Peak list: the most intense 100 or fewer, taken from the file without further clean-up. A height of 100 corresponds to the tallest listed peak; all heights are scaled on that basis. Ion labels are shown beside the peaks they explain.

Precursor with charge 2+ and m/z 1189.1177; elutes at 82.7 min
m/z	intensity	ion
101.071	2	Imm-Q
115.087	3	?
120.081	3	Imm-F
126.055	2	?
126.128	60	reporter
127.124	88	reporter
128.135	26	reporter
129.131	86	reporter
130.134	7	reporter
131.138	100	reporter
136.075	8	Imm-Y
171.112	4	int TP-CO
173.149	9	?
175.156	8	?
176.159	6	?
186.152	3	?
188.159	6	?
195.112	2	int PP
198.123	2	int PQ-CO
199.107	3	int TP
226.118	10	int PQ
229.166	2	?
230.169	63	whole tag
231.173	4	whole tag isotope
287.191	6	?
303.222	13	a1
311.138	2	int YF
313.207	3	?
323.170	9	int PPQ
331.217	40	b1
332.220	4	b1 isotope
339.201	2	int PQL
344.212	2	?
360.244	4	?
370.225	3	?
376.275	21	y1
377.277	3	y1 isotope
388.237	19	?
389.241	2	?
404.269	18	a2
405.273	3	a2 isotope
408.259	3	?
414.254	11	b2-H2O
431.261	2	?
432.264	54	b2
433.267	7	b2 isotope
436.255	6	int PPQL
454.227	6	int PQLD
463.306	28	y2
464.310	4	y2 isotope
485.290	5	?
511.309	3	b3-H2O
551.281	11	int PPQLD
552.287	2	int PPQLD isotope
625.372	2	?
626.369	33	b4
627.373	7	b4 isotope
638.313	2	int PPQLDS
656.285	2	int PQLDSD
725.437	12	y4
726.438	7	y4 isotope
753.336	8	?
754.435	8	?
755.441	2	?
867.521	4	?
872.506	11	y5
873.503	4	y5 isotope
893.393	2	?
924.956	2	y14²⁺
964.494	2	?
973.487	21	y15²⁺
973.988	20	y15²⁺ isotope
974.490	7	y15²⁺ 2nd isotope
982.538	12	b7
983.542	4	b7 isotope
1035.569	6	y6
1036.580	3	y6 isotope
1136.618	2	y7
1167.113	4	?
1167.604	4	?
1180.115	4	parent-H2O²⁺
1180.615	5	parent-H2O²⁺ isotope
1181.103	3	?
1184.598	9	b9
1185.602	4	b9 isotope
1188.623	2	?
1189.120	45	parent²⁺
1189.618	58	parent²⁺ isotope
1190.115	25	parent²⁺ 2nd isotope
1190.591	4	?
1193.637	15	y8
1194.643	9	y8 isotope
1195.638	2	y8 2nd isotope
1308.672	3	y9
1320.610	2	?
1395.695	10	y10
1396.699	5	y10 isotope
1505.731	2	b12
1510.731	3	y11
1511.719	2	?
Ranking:
1) (tmt)-TTPPQLDSDGTYFVYSK(tmt) (confident)
Theoretical neutral mass: 2376.2255 Da | Mass error: -2.0 ppm | Share of listed intensity explained: 88% | Bonds covered: 14 of 16 | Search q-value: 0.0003 | Neutral mass: 2376.221 Da

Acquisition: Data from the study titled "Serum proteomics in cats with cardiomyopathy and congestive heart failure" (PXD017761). The sample was taken from Felis catus. Peptides were generated by digestion with trypsin. Instrument: Q Exactive.